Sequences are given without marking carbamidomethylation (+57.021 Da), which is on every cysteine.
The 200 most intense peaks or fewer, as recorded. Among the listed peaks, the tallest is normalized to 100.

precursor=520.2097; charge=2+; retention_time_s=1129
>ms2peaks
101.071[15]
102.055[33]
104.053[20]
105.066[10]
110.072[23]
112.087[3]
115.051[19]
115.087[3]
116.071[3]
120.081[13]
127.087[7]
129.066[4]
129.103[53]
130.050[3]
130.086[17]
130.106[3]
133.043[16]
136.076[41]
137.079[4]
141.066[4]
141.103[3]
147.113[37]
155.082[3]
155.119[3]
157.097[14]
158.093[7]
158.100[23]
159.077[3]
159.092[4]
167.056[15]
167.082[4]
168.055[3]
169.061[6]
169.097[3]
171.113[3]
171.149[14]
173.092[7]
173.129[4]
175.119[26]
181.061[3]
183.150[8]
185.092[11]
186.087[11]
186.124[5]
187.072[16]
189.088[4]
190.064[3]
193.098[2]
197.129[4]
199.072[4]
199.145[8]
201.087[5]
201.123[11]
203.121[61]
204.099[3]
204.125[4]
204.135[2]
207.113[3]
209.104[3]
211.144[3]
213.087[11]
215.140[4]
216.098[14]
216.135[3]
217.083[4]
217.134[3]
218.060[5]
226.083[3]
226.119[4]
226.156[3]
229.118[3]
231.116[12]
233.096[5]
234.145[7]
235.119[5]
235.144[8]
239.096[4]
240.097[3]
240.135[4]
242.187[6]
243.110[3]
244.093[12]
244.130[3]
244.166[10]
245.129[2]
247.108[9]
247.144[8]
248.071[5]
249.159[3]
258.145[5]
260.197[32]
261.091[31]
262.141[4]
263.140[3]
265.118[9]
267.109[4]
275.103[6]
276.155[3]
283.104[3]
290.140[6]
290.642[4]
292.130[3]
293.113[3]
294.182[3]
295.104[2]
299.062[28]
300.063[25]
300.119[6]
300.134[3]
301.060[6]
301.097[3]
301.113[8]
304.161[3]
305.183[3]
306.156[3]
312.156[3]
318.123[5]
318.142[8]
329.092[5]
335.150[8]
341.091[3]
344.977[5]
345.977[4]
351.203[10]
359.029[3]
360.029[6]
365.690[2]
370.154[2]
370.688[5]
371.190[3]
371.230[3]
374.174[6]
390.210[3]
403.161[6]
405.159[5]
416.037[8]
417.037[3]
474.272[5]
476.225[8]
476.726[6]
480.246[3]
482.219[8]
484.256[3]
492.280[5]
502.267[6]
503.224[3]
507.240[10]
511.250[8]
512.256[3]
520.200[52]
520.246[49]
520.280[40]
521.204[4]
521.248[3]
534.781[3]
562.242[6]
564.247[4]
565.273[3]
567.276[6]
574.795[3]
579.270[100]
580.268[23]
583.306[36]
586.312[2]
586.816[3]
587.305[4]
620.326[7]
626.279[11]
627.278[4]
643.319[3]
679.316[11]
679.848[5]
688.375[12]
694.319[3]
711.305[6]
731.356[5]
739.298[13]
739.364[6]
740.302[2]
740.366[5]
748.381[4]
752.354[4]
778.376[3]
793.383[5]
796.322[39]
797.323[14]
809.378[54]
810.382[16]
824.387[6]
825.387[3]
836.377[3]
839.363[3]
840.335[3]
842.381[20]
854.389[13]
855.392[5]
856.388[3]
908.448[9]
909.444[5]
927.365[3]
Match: GGEGCPFCR - very high, 99%
Modifications: only the fixed ones
Elemental formula: C41H62N14O14S2
Mass error: +3.6 ppm
Share of listed intensity explained: 20%
Bond coverage: 7 of 8
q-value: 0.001
Observed mass: 1038.405 Da
Fragment assignments:
- y1, 175.119
- y2, 335.150
- y3, 482.219
- y4, 579.270
- y4²⁺, 290.140
- y5, 739.298
- y5²⁺, 370.154
- y6, 796.322
- b2, 115.051
- b3, 244.093
- b4, 301.113
- y1-NH3, 158.093
- y2-NH3, 318.123
- y4-NH3, 562.242
- b3-H2O, 226.083
- b4-H2O, 283.104
- a3, 216.098
- int CPF, 405.159
- E immonium, 102.055
- R-NH3 immonium, 112.087
- F immonium, 120.081
- C(cam) immonium, 133.043
- y4²⁺ isotope, 290.642
- y5 isotope, 740.302
- y6 isotope, 797.323

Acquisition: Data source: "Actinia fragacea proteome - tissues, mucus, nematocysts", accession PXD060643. Organism(s): Actinia fragacea. Sample details: extract: SDT buffer protein extract, trypsin digest. Enzyme used for proteolysis: trypsin. Run on Q Exactive HF, fragmented with HCD.